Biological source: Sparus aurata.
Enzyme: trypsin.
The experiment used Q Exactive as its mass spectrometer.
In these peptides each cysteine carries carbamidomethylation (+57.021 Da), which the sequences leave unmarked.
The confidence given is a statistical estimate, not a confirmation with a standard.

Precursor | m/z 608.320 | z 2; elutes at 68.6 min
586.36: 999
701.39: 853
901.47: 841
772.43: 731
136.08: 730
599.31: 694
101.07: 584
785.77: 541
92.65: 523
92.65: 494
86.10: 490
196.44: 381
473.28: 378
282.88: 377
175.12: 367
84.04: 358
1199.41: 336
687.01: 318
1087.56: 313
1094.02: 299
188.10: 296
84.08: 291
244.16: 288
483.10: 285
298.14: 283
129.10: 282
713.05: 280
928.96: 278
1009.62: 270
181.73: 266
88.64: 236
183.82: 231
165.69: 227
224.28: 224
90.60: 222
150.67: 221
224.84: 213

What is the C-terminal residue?
It is arginine (R).

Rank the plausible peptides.
#1 QSVEADIANLR: high

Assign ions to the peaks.
84.04 -> E-H2O immonium | 86.10 -> L/I immonium | 101.07 -> a(1) | 175.12 -> y(1) | 188.10 -> a(2) | 298.14 -> b(3)-NH3 | 473.28 -> y(4) | 586.36 -> y(5) | 599.31 -> parent-H2O 2+ | 701.39 -> y(6) | 772.43 -> y(7) | 901.47 -> y(8)